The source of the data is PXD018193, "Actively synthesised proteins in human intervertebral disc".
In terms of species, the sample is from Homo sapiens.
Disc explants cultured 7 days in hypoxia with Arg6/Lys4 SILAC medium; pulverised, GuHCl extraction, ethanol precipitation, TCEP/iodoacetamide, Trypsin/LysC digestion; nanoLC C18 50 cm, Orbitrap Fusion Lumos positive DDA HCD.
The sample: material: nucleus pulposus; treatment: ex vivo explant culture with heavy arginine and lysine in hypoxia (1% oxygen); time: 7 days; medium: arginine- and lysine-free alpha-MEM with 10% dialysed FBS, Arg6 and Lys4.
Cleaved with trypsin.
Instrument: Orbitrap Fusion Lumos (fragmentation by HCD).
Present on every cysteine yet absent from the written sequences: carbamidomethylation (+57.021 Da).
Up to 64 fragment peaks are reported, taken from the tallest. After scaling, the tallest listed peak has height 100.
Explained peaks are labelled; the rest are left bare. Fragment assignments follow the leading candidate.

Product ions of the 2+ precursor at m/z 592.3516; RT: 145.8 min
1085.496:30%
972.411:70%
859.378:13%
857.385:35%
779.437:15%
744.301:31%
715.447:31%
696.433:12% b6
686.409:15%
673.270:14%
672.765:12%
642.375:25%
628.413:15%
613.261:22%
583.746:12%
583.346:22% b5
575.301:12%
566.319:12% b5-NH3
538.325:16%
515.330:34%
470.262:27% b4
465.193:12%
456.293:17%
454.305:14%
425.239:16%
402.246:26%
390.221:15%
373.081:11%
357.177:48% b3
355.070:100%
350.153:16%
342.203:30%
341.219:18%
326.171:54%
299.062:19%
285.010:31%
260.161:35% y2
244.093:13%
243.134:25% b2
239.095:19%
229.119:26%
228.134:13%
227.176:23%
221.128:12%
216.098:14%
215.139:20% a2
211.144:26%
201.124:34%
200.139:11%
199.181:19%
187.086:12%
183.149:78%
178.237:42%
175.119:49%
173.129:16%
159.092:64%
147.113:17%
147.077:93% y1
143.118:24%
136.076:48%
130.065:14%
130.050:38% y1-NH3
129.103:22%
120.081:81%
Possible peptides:
  LENLLLLDLQ (99%)
Modified residues: none
Formula: C54H94N12O17
Precursor error: +2.2 ppm
Explained intensity: 18%
Backbone bonds with an ion: 7 of 9
From protein: Prolargin (PRELP, P51888)
Protein positions: 194-203
Protein's organism: Homo sapiens
Residues the ladder does not order: L1-E2, L7-D8